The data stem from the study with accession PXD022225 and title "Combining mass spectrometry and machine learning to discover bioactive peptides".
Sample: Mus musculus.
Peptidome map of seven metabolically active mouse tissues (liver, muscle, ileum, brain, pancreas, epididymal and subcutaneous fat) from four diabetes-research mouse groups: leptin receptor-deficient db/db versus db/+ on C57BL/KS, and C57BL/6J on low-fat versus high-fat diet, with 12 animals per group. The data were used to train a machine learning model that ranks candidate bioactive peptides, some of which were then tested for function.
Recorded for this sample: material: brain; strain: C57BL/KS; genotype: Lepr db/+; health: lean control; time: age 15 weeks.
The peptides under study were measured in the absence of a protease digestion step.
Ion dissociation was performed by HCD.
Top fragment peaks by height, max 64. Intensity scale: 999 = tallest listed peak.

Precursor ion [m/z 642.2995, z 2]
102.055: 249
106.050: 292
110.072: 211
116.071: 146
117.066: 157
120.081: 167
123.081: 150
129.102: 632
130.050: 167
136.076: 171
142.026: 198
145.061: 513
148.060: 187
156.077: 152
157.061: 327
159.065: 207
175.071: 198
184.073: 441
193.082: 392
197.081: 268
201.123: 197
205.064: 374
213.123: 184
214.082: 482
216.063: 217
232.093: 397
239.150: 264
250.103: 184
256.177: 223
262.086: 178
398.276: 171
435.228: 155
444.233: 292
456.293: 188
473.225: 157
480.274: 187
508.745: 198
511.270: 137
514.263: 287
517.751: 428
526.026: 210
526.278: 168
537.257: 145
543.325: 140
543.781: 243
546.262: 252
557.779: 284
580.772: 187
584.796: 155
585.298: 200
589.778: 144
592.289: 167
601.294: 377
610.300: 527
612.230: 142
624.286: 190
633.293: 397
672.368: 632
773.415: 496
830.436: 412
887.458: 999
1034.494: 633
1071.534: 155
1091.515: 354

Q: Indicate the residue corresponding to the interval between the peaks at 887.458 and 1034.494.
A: Gap: 147.036 | Match: methionine (M) with oxidation | Residue mass: 147.035

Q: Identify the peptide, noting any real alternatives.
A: VRLSSETGGM[Oxidation]GSS
Confidence: almost certain, 99%

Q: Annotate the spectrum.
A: 887.458 = b(9) | 1034.494 = b(10) | 672.368 = b(6) | 610.300 = p-CH4SO++ | 145.061 = int. GS | 773.415 = b(7) | 517.751 = b(10)++ | 830.436 = b(8) | 633.293 = p-H2O++ | 232.093 = y(3)-H2O | 193.082 = y(2) | 205.064 = int. GM[Oxidation] | 1091.515 = b(11) | 106.050 = y(1) | 444.233 = b(9)++ | 239.150 = b(2)-NH3 | 546.262 = b(11)++ | 102.055 = E immonium | 256.177 = b(2) | 508.745 = b(10)-H2O++ | 175.071 = y(2)-H2O | 201.123 = int. LS | 456.293 = b(4) | 580.772 = b(12)-H2O++ | 250.103 = y(3) | 262.086 = int. GGM[Oxidation] | 117.066 = int. GS-CO | 435.228 = b(9)-H2O++ | 537.257 = b(11)-H2O++ | 589.778 = b(12)++ | 612.230 = y(7) | 543.325 = b(5)

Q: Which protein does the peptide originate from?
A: Poly(rC)-binding protein 2 (Pcbp2, Q61990), residues 350 to 362.

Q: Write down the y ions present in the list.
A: y1, y2, y3 and y7.